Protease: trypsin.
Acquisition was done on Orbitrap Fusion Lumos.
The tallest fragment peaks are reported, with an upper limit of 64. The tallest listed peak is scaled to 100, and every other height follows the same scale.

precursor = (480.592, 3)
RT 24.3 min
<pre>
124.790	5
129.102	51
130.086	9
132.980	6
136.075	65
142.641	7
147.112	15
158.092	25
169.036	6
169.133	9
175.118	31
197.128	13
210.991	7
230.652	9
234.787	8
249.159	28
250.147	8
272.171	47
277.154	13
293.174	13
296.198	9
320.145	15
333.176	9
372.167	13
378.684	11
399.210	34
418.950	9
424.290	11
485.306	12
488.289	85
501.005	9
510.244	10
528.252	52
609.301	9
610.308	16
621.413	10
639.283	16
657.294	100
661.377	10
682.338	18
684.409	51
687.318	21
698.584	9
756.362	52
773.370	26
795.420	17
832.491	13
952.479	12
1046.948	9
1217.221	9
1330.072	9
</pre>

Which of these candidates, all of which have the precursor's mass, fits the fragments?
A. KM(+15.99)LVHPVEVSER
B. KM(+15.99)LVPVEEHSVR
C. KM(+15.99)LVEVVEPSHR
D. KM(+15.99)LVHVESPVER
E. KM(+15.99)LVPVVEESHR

Choice E, KM(+15.99)LVPVVEESHR. Per candidate, the matched b and y ions number 3 for A, 7 for B, 4 for C, 3 for D and 10 for E.

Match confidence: 0.99
What each peak is:
- y5, 657.294
- b4, 488.289
- y6, 756.362
- y4, 528.252
- b6, 684.409
- y3, 399.210
- y1, 175.118
- y1-NH3, 158.092
- y5-H2O, 639.283
- y5-H2O^2, 320.145
- b5^2, 293.174
- internal-VP, 197.128
- y8, 952.479
- b4-CH4SO, 424.290
- y6^2, 378.684
- y4-H2O, 510.244
- internal-VP-CO, 169.133
- internal-VPV, 296.198